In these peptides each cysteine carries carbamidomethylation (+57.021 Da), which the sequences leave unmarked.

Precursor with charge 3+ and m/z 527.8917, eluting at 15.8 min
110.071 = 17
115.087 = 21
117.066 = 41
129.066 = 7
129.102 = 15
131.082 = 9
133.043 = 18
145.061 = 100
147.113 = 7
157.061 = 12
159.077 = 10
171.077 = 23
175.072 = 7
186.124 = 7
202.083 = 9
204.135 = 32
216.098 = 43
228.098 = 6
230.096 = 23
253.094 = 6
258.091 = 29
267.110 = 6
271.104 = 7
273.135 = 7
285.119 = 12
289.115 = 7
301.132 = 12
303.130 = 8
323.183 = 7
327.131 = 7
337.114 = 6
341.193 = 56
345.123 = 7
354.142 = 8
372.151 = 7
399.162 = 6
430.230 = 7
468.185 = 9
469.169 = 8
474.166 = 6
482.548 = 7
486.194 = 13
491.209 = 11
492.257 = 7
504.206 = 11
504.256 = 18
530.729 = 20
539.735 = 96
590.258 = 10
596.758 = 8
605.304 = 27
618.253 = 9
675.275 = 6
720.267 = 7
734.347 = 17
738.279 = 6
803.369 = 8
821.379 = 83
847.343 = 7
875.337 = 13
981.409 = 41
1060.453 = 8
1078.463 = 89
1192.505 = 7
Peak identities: {"145.061": "b2", "539.735": "y9++", "1078.463": "y9", "821.379": "y7", "341.193": "y3", "216.098": "b3", "117.066": "a2", "981.409": "y8", "204.135": "y2", "258.091": "int PC", "605.304": "y5", "230.096": "int PC-CO", "530.729": "y9-H2O++", "504.256": "y4", "133.043": "Imm-C(cam)", "734.347": "y6", "110.071": "Imm-H", "129.102": "y1-H2O", "486.194": "b6-H2O", "285.119": "b4-H2O", "301.132": "int YH", "157.061": "int SS-H2O", "504.206": "b6", "491.209": "y8++", "159.077": "int AS", "131.082": "int AS-CO", "202.083": "int SN", "596.758": "y10++", "303.130": "b4", "1060.453": "y9-H2O", "803.369": "y7-H2O", "147.113": "y1", "129.066": "int GA", "345.123": "int PCS", "1192.505": "y10", "372.151": "b5-H2O", "186.124": "y2-H2O", "175.072": "int SS", "271.104": "int SSN-H2O", "273.135": "int YH-CO", "289.115": "int SSN", "323.183": "y3-H2O", "675.275": "y12-NH3++", "738.279": "int PCSETY", "474.166": "int PCSE"}
Peptide matches: {"SGASSNPCSETYHGK": 0.99}
Theoretical neutral mass: 1580.6525 Da | Explained intensity: 85% | Cleavages seen: 13 of 14 | Taxon: Homo sapiens

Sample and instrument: The sample was taken from Homo sapiens. Fragmentation = HCD.